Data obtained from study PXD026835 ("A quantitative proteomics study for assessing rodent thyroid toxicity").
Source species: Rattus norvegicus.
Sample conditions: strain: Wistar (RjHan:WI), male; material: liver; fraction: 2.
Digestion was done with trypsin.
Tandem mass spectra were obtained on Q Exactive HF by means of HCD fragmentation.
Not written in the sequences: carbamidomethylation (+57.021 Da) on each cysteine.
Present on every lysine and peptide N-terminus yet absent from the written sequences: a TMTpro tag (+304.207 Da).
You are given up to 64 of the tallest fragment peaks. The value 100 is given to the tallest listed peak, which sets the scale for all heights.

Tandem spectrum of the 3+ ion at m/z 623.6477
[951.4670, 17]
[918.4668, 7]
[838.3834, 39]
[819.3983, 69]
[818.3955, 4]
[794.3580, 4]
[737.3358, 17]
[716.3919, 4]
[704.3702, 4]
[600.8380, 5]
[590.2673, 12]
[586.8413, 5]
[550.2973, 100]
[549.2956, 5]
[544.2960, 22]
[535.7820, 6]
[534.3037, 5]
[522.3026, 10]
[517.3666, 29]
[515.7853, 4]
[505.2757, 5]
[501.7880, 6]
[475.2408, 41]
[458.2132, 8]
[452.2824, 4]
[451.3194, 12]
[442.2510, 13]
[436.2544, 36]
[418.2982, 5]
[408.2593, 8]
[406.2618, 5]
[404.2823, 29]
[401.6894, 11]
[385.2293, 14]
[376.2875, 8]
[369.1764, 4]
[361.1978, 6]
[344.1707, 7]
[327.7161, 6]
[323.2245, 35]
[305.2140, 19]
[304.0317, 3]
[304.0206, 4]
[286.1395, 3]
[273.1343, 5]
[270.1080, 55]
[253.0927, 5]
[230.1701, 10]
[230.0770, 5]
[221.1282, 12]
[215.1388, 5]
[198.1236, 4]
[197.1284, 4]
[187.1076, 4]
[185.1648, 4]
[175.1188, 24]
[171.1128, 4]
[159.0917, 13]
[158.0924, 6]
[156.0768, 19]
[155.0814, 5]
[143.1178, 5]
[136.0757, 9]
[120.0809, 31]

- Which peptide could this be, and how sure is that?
  MNPGDVITFDNWR (confident, 99%)

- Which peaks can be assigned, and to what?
  120.0809 [imm(F)] | 155.0814 [PG internal] | 158.0924 [y(1)-NH3] | 159.0917 [imm(W)] | 175.1188 [y(1)] | 197.1284 [IT-H2O internal] | 215.1388 [IT internal] | 230.0770 [DN internal] | 270.1080 [PGD internal] | 305.2140 [whole tag] | 344.1707 [y(2)-NH3] | 361.1978 [y(2)] | 369.1764 [PGDV internal] | 408.2593 [a(1)] | 436.2544 [b(1)] | 458.2132 [y(3)-NH3] | 475.2408 [y(3)] | 522.3026 [a(2)] | 550.2973 [b(2)] | 590.2673 [y(4)] | 704.3702 [b(4)] | 737.3358 [y(5)] | 819.3983 [b(5)] | 838.3834 [y(6)] | 918.4668 [b(6)] | 951.4670 [y(7)]

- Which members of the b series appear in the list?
  b1, b2, b4, b5 and b6.